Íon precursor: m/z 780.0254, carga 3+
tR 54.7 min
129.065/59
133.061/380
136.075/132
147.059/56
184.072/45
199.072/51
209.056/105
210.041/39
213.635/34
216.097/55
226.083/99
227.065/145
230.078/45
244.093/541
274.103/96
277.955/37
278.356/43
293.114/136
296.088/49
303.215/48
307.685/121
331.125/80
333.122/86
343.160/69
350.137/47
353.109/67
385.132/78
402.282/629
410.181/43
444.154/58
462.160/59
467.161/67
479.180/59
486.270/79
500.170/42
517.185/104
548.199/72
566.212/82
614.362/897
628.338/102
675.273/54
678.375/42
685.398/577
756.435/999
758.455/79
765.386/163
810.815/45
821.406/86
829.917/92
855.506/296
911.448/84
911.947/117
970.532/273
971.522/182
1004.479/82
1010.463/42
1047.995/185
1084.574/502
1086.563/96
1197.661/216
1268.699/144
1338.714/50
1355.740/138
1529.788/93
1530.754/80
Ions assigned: 303.215 is y2 +RK, 402.282 is y3 +V, 614.362 is y5 +PD, 307.685 is y5^2, 685.398 is y6 +A, 756.435 is y7 +A, 855.506 is y8 +V, 970.532 is y9 +D, 1084.574 is y10 +N, 1197.661 is y11 +L, 1268.699 is y12 +A, 1355.740 is y13 +S, 678.375 is y13^2, 1529.788 is y14 +C[Propionamide], 765.386 is y14^2, 829.917 is y15^2 +E, 911.448 is y16^2 +Y, 1004.479 is y18^2 +GE, 1047.995 is y19^2 +S, 244.093 is b2 +DQ, 331.125 is b3 +S, 517.185 is b5 +GE, 1338.714 is y13-NH3, 821.406 is y15-NH3^2, 226.083 is b2-H2O, 227.065 is b2-NH3, 500.170 is b5-NH3, 216.097 is a2, 230.078 is ND internal, 274.103 is SGE internal, 293.114 is EY internal, 333.122 is C[Propionamide]SA internal, 343.160 is LND internal, 350.137 is GEY internal, 467.161 is YEC[Propionamide] internal, 479.180 is GEYE internal, 136.075 is Imm-Y, 911.947 is y16^2 13C
Proposed sequence: DQSGEYEC[Propionamide]SALNDVAAPDVRK
Confidence: fairly confident, 90%
Chemical formula: C96H152N28O38S
Theoretical neutral mass: 2337.0543 Da
Precursor error: +0.0 ppm
Intensity explained: 78%
Bonds covered: 16 of 20
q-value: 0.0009
Protein match: Opioid-binding protein/cell adhesion molecule (Opcml, P32736)
Taxon: Rattus norvegicus
Observed mass: 2337.054 Da
Order not shown by the fragments: D1-Q2, G4-E5, P17-D18, R20-K21

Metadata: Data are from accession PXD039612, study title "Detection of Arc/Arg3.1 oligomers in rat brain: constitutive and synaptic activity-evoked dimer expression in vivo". Material from Rattus norvegicus was analysed. Protease for the digest: trypsin. The instrument was Orbitrap Exploris 480, and the fragmentation method was HCD.